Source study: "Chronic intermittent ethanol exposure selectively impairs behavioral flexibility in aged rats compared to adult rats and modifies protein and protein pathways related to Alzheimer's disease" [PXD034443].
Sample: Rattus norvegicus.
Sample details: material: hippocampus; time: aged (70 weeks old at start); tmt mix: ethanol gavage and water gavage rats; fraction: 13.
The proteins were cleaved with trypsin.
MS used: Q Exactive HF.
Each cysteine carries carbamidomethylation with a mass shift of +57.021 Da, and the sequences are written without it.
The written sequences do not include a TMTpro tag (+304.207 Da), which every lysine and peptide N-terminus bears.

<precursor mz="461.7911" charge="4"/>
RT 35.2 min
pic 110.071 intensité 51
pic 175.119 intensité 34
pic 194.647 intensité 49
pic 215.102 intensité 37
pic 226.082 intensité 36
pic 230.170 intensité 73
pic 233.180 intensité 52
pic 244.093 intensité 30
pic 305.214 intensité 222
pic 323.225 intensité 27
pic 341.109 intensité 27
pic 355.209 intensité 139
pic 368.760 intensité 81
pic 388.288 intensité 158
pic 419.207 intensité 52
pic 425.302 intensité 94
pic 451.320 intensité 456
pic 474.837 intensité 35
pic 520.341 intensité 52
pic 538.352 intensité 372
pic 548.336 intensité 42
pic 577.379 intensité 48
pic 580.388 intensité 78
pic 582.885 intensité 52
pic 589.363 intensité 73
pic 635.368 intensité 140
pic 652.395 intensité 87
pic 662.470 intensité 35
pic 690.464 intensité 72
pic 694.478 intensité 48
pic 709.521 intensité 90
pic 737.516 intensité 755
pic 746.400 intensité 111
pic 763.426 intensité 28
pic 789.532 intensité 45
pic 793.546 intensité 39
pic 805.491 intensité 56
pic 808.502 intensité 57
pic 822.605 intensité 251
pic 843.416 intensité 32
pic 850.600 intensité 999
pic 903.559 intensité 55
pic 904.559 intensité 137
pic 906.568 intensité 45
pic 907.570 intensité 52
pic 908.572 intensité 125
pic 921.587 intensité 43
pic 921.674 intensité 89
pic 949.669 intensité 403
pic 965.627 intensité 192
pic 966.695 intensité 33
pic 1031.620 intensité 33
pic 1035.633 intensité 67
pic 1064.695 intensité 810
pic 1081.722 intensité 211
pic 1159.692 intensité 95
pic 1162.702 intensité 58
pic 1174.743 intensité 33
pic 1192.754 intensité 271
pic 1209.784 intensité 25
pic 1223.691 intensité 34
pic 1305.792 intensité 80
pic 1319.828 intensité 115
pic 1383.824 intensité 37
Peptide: KIVDQNSK
How sure: very strong, 99%
Chemical formula: C63[13C]21H145N15[15N]6O23
Calculated mass: 1843.1349 Da
Mass error: +0.2 ppm
Cleavages seen: 7 of 7
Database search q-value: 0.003
Source protein: Carboxypeptidase E (Cpe, P15087)
Residues: 217-224
Taxon: Rattus norvegicus
Observed mass: 1843.135 Da
Ions assigned:
- 215.102: int VD
- 244.093: int DQ
- 305.214: tag ion
- 451.320: y1
- 520.341: y2-H2O
- 538.352: y2
- 635.368: y3-NH3
- 652.395: y3
- 709.521: a1
- 737.516: b1
- 763.426: y4-NH3
- 822.605: a2
- 850.600: b2
- 921.674: a3
- 949.669: b3
- 1064.695: b4
- 1174.743: b5-H2O
- 1192.754: b5